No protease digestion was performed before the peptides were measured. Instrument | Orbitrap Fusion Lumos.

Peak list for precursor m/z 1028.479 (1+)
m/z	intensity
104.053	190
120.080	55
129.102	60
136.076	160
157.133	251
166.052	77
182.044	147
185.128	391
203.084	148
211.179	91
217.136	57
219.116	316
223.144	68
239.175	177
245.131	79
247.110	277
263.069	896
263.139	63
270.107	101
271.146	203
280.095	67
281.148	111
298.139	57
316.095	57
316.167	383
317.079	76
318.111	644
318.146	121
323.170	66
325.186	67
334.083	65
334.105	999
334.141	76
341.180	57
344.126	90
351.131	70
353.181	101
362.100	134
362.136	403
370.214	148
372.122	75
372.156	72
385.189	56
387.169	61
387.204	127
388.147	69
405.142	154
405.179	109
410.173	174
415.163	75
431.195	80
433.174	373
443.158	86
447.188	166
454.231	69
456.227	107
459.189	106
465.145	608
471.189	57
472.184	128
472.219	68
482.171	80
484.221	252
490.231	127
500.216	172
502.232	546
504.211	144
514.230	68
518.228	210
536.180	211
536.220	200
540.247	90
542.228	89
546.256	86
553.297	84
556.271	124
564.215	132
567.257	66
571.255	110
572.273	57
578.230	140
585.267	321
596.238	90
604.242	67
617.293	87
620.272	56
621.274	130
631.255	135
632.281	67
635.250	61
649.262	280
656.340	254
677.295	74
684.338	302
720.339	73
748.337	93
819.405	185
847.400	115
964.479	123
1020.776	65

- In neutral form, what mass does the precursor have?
  1027.472 Da, from (m/z − 1.00728) × 1.

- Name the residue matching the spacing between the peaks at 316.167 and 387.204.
  They sit 71.037 apart, and that matches alanine (A) (residue mass 71.037).

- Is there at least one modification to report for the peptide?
  Yes, oxidation on M6.

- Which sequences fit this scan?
  ALMADM[Oxidation]VYV
Reliability: very high
Other contenders: none found

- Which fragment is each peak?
  b5: 502.232
b2: 185.128
b3: 316.167
b6-CH4SO: 585.267
b7-CH4SO: 684.338
b6: 649.262
b5-H2O: 484.221
a2: 157.133
immonium M: 104.053
immonium Y: 136.076
b6-H2O: 631.255
a6: 621.274
b4: 387.204
parent-CH4SO: 964.479
b8-CH4SO: 847.400
y2: 281.148
b7: 748.337
a7: 720.339
y2-H2O: 263.139

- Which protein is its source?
  U5 small nuclear ribonucleoprotein 200 kDa helicase (SNRNP200, O75643, Homo sapiens), residues 1076 to 1084.